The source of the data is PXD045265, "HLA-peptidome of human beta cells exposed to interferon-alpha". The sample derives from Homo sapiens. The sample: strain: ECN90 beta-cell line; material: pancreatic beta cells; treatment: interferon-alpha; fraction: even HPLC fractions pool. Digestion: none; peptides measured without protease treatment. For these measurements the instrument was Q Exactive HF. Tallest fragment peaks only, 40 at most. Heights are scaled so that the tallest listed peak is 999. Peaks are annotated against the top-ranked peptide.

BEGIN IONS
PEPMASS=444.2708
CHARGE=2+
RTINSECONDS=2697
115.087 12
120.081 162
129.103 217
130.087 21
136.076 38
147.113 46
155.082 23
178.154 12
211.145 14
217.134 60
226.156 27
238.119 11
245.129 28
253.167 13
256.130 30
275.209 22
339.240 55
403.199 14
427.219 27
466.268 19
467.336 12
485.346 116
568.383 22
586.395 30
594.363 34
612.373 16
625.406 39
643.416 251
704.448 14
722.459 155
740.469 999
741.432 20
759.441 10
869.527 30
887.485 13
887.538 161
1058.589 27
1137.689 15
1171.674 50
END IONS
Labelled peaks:
  740.469 y(7)
  643.416 y(6)
  129.103 y(1)-H2O
  120.081 imm F
  887.538 precursor
  722.459 y(7)-H2O
  485.346 y(4)
  217.134 a(2)
  339.240 internal PLK
  147.113 y(1)
  625.406 y(6)-H2O
  594.363 internal PGTPLK
  586.395 y(5)
  256.130 internal PGT
  245.129 b(2)
  155.082 internal PG
  275.209 y(2)
  568.383 y(5)-H2O
  130.087 y(1)-NH3
  741.432 b(7)
  466.268 internal PGTPL
  211.145 internal PL
  403.199 b(4)
  467.336 y(4)-H2O
  238.119 internal PGT-H2O
ID: FPGTPLKK [very strong, 99%]
Modified residues: none | Precursor error: -0.7 ppm | Bonds covered: 6 of 7 | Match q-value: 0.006 | From protein: Proline and serine-rich protein 1 (PROSER1, Q86XN7) | Neutral mass: 886.527 Da | Order not shown by the fragments: P5-L6